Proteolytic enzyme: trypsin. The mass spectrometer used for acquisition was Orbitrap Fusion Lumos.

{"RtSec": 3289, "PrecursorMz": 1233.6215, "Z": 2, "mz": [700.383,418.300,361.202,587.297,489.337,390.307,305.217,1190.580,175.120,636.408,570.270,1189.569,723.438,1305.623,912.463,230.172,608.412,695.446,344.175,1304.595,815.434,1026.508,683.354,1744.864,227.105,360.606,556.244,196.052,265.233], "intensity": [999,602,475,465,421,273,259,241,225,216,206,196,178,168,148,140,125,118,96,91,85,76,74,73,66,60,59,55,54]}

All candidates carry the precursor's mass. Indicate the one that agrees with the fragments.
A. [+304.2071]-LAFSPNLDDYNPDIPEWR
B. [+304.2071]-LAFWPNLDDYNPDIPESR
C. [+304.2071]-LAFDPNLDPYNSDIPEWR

Choose A, [+304.2071]-LAFSPNLDDYNPDIPEWR. A count of matched b and y ions gives 12 for A, 4 for B and 7 for C.

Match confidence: high
Explained peaks: y1 175.120, int. PE 227.105, whole tag 305.217, y2-NH3 344.175, y2 361.202, a1 390.307, b1 418.300, b2 489.337, y4-NH3 570.270, y4 587.297, a3 608.412, b3 636.408, y5-NH3 683.354, a4 695.446, y5 700.383, b4 723.438, y7 912.463, y8 1026.508, y9 1189.569, y9 isotope 1190.580, y10 1304.595